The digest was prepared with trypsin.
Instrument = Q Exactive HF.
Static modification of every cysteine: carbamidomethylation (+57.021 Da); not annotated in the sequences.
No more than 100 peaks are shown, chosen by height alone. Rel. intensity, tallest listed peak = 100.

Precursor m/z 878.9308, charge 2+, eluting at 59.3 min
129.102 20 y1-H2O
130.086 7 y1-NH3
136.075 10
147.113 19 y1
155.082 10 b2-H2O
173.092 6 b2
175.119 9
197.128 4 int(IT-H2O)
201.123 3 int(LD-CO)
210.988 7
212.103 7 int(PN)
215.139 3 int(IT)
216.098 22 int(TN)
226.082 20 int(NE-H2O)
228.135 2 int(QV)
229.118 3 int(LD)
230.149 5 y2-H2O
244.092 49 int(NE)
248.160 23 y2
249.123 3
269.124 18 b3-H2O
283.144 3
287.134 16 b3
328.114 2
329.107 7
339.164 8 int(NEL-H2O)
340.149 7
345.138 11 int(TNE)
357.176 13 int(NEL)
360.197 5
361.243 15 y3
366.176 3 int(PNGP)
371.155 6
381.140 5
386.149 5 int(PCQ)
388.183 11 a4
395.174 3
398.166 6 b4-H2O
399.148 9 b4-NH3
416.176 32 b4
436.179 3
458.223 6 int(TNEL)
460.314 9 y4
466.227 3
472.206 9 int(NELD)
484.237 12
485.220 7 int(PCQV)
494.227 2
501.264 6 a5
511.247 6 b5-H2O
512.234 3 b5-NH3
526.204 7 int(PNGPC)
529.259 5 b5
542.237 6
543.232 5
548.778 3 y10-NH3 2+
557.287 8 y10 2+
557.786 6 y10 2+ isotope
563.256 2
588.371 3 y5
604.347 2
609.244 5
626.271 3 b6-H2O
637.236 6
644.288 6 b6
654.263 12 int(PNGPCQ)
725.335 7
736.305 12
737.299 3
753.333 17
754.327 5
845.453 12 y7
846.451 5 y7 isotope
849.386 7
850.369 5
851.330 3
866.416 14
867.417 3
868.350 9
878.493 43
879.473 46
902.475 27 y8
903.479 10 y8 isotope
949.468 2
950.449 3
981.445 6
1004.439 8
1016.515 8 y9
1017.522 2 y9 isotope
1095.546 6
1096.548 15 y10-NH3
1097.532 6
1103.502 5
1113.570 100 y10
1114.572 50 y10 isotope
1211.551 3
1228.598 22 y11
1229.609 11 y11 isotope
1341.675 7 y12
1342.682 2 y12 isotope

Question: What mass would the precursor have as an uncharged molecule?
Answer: 1755.847 Da, i.e. (m/z − 1.00728) × 2.

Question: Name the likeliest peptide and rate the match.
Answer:
#1 ATNELDPNGPCQVITK: 99%